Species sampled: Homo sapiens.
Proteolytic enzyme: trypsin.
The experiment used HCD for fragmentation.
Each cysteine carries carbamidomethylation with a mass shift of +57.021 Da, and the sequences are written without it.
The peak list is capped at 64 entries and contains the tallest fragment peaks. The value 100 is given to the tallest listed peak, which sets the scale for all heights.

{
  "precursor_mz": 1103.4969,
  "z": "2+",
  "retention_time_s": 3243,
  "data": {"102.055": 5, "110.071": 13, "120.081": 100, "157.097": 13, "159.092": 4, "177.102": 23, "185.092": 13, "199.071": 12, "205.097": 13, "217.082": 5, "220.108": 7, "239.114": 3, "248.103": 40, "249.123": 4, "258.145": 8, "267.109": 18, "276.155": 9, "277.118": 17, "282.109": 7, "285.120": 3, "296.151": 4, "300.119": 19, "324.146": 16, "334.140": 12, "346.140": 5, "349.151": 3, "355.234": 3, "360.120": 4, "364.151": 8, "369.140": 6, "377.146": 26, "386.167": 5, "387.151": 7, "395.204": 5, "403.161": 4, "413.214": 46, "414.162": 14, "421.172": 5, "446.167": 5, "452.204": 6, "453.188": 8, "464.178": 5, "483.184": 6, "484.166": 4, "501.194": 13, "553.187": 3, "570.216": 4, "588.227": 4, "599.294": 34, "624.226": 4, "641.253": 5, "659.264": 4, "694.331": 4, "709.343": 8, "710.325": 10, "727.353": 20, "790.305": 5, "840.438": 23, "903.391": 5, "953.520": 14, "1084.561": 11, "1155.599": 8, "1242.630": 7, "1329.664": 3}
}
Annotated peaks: y2 +EK at 276.155 | y3 +H at 413.214 | y4 +W at 599.294 | y5 +Q at 727.353 | y6 +L at 840.438 | y7 +L at 953.520 | y8 +M at 1084.561 | y9 +A at 1155.599 | y10 +S at 1242.630 | y11 +S at 1329.664 | b2 +[Carbamyl]-GF at 248.103 | b3 +E at 377.146 | b4 +S at 464.178 | y2-18 at 258.145 | y3-18 at 395.204 | y5-18 at 709.343 | y5-17 at 710.325 | b4-18 at 446.167 | a2 at 220.108 | a3 at 349.151 | internal SP-28 at 157.097 | internal SP at 185.092 | internal ES-18 at 199.071 | internal ES at 217.082 | internal HE-28 at 239.114 | internal FE-28 at 249.123 | internal HE at 267.109 | internal FE at 277.118 | internal PSD-18 at 282.109 | internal WH-28 at 296.151 | internal PSD at 300.119 | internal WH at 324.146 | internal FES-18 at 346.140 | internal LLQ at 355.234 | internal FES at 364.151 | internal SPSD at 387.151 | internal PSDN at 414.162 | internal QWH at 452.204 | internal WHE at 453.188 | internal PSDNS at 501.194 | internal PSDNSS at 588.227 | imm(E) at 102.055 | imm(H) at 110.071 | imm(F) at 120.081 | imm(W) at 159.092
Top hit: [Carbamyl]-GFESPSDNSSAMLLQWHEK, 99%
Formula: C95H140N26O33S
Monoisotopic mass: 2204.9797 Da
Precursor error: -0.2 ppm
Share of listed intensity explained: 84%
Bonds covered: 13 of 18
Source protein: Actin-related protein 2/3 complex subunit 5 (ARPC5, O15511)
Taxon: Homo sapiens
Observed mass: 2204.979 Da
Residues the ladder does not order: G1-F2, P5-N8, E18-K19